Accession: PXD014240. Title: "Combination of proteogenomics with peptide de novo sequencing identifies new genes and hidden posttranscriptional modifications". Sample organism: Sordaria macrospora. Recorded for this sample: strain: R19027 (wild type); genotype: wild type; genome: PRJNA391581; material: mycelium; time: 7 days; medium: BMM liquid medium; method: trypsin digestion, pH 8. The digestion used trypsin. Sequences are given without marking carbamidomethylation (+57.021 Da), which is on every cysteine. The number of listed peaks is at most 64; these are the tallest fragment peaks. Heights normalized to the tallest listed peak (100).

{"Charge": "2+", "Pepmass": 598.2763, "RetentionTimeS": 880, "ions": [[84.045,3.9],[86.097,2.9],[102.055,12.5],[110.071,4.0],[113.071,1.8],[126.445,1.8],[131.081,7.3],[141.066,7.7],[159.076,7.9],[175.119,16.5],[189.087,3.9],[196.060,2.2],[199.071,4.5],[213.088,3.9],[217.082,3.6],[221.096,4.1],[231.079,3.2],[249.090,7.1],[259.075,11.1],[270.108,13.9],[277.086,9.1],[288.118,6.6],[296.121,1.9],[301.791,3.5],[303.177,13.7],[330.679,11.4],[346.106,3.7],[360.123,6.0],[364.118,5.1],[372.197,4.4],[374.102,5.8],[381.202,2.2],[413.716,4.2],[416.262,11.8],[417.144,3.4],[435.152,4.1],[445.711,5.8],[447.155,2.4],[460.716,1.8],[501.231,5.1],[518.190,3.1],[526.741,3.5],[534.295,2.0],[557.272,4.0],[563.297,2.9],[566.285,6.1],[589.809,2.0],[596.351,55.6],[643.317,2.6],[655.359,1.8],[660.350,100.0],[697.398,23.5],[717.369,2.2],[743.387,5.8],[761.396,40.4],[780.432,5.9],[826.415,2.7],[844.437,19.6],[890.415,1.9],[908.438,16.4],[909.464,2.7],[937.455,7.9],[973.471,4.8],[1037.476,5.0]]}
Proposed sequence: ASEM(ox)TPM(ox)LQR
Reliability: 99%
Also possible: nothing close
Molecular formula: C47H82N14O18S2 | Calculated mass: 1194.5373 Da | Precursor error: +0.6 ppm | Bond coverage: 8 of 9 | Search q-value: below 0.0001 | Protein match: Actin-related protein 2/3 complex subunit 5 (SMACR_09493, A0A8S8Z9M2) | Order not shown by the fragments: A1-S2
Annotated peaks: {"175.119": "y1", "303.177": "y2", "416.262": "y3", "563.297": "y4", "660.350": "y5", "330.679": "y5^2", "761.396": "y6", "381.202": "y6^2", "908.438": "y7", "1037.476": "y8", "159.076": "b2", "288.118": "b3", "435.152": "b4", "596.351": "y5-CH4SO", "643.317": "y5-NH3", "697.398": "y6-CH4SO", "743.387": "y6-H2O", "372.197": "y6-H2O^2", "844.437": "y7-CH4SO", "890.415": "y7-H2O", "445.711": "y7-H2O^2", "973.471": "y8-CH4SO", "141.066": "b2-H2O", "270.108": "b3-H2O", "417.144": "b4-H2O", "518.190": "b5-H2O", "131.081": "a2", "189.087": "internal SE-CO", "199.071": "internal SE-H2O", "217.082": "internal SE", "221.096": "internal M(ox)T-CO", "231.079": "internal M(ox)T-H2O", "249.090": "internal M(ox)T", "259.075": "internal EM(ox)-H2O", "277.086": "internal EM(ox)", "346.106": "internal SEM(ox)-H2O", "364.118": "internal SEM(ox)", "84.045": "E-H2O immonium", "86.097": "L/I immonium", "102.055": "E immonium"}